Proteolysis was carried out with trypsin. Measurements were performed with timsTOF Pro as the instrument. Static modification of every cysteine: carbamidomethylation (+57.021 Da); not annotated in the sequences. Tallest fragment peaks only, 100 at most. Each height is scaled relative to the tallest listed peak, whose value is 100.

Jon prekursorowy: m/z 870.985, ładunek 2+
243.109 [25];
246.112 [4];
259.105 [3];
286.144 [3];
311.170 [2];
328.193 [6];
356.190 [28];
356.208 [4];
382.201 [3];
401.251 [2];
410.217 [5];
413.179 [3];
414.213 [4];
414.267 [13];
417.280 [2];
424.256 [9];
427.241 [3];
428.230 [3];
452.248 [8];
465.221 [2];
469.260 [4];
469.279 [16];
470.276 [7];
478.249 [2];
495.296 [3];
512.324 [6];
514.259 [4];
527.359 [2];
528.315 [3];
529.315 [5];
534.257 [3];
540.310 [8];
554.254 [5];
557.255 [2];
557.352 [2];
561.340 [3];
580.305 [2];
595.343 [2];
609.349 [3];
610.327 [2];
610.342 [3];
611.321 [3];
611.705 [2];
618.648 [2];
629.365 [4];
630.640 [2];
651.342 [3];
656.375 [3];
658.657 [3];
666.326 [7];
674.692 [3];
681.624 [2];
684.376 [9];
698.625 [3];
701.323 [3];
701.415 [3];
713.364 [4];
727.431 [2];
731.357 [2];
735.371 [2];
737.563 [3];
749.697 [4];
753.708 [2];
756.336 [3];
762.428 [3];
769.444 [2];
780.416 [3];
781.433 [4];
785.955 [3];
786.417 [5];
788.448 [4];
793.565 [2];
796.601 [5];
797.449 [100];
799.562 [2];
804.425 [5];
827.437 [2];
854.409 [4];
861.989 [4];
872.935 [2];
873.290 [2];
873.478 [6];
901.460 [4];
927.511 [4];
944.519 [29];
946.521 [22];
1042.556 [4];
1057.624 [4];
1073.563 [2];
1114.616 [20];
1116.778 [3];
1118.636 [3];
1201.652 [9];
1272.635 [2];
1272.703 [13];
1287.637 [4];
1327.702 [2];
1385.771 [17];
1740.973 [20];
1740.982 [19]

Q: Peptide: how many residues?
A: A total of 18 residues.

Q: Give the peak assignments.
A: 243.109 (b3) | 311.170 (internal NPV) | 356.190 (b4) | 414.267 (y4) | 452.248 (b5-NH3) | 469.279 (b5) | 528.315 (y5) | 529.315 (y10++) | 540.310 (b6) | 580.305 (internal PATNPV) | 610.327 (b7-NH3) | 629.365 (y6) | 656.375 (a8) | 684.376 (b8) | 780.416 (b9-NH3) | 797.449 (b9) | 861.989 (precursor-H2O++) | 927.511 (b10-NH3) | 944.519 (b10) | 1057.624 (y10) | 1114.616 (y11) | 1201.652 (y12) | 1272.703 (y13) | 1327.702 (b14) | 1385.771 (y14) | 1740.973 (precursor)

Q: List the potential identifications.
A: NGAIIASGLFPATNPVAK
ID confidence: confident
Lower-ranked matches: -

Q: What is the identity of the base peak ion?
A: The annotation at m/z 797.449 is b9, which stands for the first 9 residues (NGAIIASGL), charge 1+.

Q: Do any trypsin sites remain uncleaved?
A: Missed sites: 0.

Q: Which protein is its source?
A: TonB-dependent outer membrane receptor (CCNA_01149, A0A0H3C8R7), residues 615 to 632.